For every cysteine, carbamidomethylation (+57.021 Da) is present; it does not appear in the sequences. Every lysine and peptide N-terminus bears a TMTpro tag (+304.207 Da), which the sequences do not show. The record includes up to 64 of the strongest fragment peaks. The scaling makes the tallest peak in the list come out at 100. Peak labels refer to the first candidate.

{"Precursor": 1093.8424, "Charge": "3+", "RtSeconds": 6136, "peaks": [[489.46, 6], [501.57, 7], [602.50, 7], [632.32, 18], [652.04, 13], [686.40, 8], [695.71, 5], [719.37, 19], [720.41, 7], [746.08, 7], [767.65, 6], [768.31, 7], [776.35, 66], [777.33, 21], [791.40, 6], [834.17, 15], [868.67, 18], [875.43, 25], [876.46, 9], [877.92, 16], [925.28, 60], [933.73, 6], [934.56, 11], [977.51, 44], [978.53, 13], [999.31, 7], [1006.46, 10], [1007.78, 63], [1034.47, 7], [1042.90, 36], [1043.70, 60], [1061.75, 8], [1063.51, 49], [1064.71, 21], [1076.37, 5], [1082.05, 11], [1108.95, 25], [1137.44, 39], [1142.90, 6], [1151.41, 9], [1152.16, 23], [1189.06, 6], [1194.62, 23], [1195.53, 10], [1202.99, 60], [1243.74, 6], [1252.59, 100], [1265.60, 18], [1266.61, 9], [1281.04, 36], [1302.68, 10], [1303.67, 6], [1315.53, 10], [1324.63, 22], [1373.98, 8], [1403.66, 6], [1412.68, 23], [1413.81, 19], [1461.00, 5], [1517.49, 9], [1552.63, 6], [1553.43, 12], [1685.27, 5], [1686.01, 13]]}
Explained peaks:
632.32  y6
719.37  y7
776.35  y8
875.43  y9
1006.46  y10
1063.51  y11
1194.62  y12
1265.60  y13
1412.68  y14
1152.16  y22++
791.40  b4
977.51  b6
489.46  b6++
602.50  b8++
1302.68  b9
652.04  b9++
1552.63  b11
877.92  b13++
934.56  b14++
1007.78  b15++
1043.70  b16++
1108.95  b17++
1137.44  b18++
1202.99  b19++
1252.59  b20++
1281.04  b21++
1324.63  b22++
1403.66  b24++
1553.43  b27++
1034.47  b16-H2O++
1243.74  b20-H2O++
1315.53  b22-H2O++
720.41  y7 13C
777.33  y8 13C
876.46  y9 13C
978.53  b6 13C
1064.71  y11 13C
1195.53  y12 13C
1266.61  y13 13C
1303.67  b9 13C
1413.81  y14 13C
Proposed peptides:
#1 FSHDADPEVSYN(deam)SIFAMGMVGSGTNNAR (70%)

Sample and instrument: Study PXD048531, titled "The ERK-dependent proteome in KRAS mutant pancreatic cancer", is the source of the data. The sample was sourced from Homo sapiens. Recorded for this sample: material: cultured cells; health: pancreatic ductal adenocarcinoma (KRAS mutant); extract: total peptides (global proteome); multiplexed conditions: SCH772984 1 uM vs vehicle (DMSO), 1 h and 24 h; fraction: 8. The digest was prepared with trypsin. MS/MS on Orbitrap Fusion Lumos, fragmentation by CID. Fragment m/z values are accurate only to about 0.5.